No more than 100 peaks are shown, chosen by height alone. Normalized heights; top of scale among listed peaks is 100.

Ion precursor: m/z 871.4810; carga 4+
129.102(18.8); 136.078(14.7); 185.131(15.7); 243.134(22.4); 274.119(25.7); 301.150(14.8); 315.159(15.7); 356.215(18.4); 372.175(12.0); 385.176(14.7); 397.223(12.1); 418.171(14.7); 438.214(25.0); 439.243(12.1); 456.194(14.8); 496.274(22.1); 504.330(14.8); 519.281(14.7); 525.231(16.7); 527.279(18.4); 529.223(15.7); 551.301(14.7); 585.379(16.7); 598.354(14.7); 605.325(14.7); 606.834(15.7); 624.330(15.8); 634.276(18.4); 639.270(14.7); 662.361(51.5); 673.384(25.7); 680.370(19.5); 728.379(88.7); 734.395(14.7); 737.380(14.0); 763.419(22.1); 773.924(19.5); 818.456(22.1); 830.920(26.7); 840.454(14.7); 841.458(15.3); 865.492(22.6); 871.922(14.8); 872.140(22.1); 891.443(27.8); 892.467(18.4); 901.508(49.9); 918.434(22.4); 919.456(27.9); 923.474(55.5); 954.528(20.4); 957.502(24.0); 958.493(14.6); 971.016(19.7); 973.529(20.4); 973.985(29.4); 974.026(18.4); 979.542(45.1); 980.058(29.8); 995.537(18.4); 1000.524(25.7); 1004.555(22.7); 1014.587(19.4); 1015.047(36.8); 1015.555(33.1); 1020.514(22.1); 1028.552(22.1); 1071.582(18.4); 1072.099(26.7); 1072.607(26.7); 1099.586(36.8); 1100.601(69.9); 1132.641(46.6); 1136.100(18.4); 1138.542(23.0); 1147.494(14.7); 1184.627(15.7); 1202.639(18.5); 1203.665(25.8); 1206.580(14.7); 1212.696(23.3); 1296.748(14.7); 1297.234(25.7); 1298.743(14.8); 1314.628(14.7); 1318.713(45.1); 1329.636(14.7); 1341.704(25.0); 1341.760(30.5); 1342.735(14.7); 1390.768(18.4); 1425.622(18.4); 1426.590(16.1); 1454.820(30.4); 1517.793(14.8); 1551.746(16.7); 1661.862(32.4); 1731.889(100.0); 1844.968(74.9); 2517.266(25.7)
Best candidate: ALYKWPSPGVLELALLADGVAADKLYPLDLDR
Certainty: confident, 99%
Mods: none
Formula: C163H256N38O46
Calculated monoisotopic mass: 3481.8861 Da
Error: +2.5 ppm
Matched intensity: 39%
Order taken from the database: A1-L2, Y3-W5, P6-G9, D18-A21, P27-R32
Identified fragments:
y6: 728.379
y7: 891.443
y8: 1004.555
y9: 1132.641
y10++: 624.330
y11: 1318.713
y15++: 830.920
y16: 1731.889
y17: 1844.968
y18++: 979.542
y19++: 1015.047
y20++: 1071.582
y21++: 1136.100
b2: 185.131
b5: 662.361
b9: 1000.524
b10: 1099.586
b11: 1212.696
b11++: 606.834
b12: 1341.704
b13: 1454.820
b14++: 763.419
b25++: 1296.748
y18-NH3++: 971.016
int. LEL: 356.215
int. PGVLE: 496.274
imm(Y): 136.078
y19++ iso1: 1015.555

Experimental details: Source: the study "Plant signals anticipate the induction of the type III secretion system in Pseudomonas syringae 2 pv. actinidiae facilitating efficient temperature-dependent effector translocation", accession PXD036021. Organism(s): Pseudomonas syringae. Secretome of Pseudomonas syringae pv. actinidiae biovar 3 was compared after 24 h in hrp-inducing minimal medium with or without kiwifruit or tomato leaf extract. The study asks how plant signals and temperature affect type III secretion and protein secretion. Recorded for this sample: material: culture supernatant (secretome); medium: hrp-inducing minimal medium (HIM). The protein sample was treated with trypsin for digestion. Which instrument? TripleTOF 5600.